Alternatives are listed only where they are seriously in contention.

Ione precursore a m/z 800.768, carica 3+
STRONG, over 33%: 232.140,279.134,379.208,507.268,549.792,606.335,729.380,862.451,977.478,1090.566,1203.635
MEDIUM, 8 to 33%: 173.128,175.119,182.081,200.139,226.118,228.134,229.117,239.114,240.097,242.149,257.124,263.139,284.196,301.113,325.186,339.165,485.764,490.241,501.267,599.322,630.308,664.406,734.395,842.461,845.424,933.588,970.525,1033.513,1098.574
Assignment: [Carbamidomethyl]-TDKVEVLQQVLLDQQVQFGR (low, 55%) or TD[Carbamidomethyl]KVEVLQQVLLDQQVQFGR (very low, 10%)
Annotated peaks (best match):
y1 175.119
internal QV-CO 200.139
internal QV 228.134
internal VE 229.117
y2 232.140
internal LQ 242.149
internal QQ 257.124
y3 379.208
b8(2+) 485.764
y4-NH3 490.241
b4 501.267
y4 507.268
b9(2+) 549.792
b10(2+) 599.322
y5 606.335
b5 630.308
b6 729.380
y6 734.395
b7 842.461
y7-NH3 845.424
y7 862.451
b8 970.525
y8 977.478
y9 1090.566
b9 1098.574
y10 1203.635

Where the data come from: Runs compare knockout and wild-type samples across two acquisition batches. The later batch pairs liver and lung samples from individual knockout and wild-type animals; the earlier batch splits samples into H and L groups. Protein cleavage by trypsin. Fragmented by HCD.